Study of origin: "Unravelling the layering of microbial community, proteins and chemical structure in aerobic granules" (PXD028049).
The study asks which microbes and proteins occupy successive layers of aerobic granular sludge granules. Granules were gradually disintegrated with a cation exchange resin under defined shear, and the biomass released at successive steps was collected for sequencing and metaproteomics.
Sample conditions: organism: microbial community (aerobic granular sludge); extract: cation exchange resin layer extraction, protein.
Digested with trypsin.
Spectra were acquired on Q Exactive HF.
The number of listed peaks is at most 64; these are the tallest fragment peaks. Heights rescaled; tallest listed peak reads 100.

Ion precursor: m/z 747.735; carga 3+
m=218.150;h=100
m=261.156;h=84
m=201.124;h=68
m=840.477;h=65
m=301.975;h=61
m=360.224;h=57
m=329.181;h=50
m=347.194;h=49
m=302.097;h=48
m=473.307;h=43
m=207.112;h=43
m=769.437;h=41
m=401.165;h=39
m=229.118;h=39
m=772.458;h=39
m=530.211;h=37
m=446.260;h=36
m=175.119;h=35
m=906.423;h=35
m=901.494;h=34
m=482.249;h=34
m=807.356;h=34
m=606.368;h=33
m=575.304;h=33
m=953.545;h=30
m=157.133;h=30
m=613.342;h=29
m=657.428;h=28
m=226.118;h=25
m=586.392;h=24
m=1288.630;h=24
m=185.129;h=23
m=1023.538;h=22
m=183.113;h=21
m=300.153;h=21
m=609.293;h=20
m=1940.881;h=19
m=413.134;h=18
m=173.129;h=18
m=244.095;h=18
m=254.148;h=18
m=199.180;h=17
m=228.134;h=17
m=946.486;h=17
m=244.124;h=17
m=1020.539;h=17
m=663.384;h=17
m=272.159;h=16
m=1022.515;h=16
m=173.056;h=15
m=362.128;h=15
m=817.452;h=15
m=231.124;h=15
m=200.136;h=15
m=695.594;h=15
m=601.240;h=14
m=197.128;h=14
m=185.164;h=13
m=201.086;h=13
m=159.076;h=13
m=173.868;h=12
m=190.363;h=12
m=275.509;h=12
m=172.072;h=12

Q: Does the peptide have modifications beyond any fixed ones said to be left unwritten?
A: None to report.

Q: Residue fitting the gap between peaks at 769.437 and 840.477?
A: The observed gap, 71.040, agrees with the residue mass of alanine (A), 71.037.

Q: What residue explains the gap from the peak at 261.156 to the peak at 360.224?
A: The residue mass of valine (V) is 99.068, which matches the gap of 99.068.

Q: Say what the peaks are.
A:
  261.156 y2
  360.224 y3
  473.307 y4
  586.392 y5
  657.428 y6
  772.458 y7
  901.494 y8
  1288.630 y12
  613.342 b5
  769.437 b7
  840.477 b8
  953.545 b9
  482.249 b4-H2O
  207.112 a2
  228.134 internal GVA
  254.148 internal AIS-H2O
  272.159 internal AIS
  300.153 internal DAL
  329.181 internal AISG

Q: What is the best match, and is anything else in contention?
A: AYKHIGVAISGNEEDALLVNK - 99%

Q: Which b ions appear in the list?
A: b5, b7, b8 and b9.